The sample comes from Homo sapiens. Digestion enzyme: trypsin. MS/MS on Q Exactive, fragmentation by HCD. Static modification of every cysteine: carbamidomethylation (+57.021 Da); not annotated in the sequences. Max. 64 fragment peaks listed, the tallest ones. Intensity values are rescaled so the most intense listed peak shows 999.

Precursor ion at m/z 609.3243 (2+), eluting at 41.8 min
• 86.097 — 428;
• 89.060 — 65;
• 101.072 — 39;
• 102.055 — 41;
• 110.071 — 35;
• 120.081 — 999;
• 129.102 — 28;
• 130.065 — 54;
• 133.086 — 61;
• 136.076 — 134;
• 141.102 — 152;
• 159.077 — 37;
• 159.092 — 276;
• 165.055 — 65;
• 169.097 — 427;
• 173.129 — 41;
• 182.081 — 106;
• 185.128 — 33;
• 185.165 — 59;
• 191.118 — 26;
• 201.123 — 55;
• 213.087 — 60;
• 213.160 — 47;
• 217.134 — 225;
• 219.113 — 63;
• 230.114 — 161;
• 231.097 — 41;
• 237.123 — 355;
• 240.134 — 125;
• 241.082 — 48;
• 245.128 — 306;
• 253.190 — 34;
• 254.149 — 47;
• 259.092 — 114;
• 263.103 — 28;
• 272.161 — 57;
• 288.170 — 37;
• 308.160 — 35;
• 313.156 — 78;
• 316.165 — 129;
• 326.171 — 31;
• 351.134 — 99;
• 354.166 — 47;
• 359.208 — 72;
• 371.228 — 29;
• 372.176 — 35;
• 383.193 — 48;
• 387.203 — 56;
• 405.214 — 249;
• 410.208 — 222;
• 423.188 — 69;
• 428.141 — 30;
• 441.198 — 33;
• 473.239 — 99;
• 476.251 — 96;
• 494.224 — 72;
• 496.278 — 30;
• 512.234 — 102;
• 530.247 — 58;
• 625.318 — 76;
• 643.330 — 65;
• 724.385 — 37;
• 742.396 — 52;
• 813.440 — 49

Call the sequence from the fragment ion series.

The precursor m/z of 609.3243 at charge 2+ translates to a neutral mass of 1216.634 Da.

For the y series, read from the C-terminus and start from water plus a proton (19.018):
y2 237.123: +218.105 = a gap (could be A + F, in either order)
y3 308.160: +71.037 = A
y4 405.214: +97.054 = P
y5 476.251: +71.037 = A
Remainder from the last y ion to MH+: 741.39 = a gap of unknown composition

b series | from N-terminus | start H+ (1.007):
b2 259.092: +258.085 = tentatively E + E
b3 372.176: +113.084 = L/I
b5 530.247: +158.071 = a gap (could be A + S, or G + T, in either order)
b6 643.330: +113.083 = L/I
b7 742.396: +99.066 = V
b8 813.440: +71.044 = A

Result: {258.085}L{158.071}LVAPA{218.105}, incomplete where a mass is shown. Read L as L or I.

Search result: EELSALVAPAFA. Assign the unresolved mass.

The gap of 258.085 is EE, calculated 258.085.
The gap of 158.071 is SA, calculated 158.069.
The gap of 218.105 is FA, calculated 218.106.
Peptide mass: 1216.634 Da (calculated).

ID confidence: very high, 99%
Interpreted peaks:
  237.123 y2
  308.160 y3
  405.214 y4
  476.251 y5
  259.092 b2
  372.176 b3
  530.247 b5
  643.330 b6
  742.396 b7
  813.440 b8
  219.113 y2-H2O
  387.203 y4-H2O
  241.082 b2-H2O
  354.166 b3-H2O
  441.198 b4-H2O
  512.234 b5-H2O
  625.318 b6-H2O
  724.385 b7-H2O
  102.055 a1
  231.097 a2
  141.102 internal AP-CO
  159.077 internal SA
  169.097 internal AP
  173.129 internal LS-CO
  185.128 internal AL
  185.165 internal LV-CO
  201.123 internal LS
  213.160 internal LV
  240.134 internal APA
  254.149 internal LSA-H2O
  272.161 internal LSA
  316.165 internal PAF
  371.228 internal SALV
  86.097 Imm-L/I
  120.081 Imm-F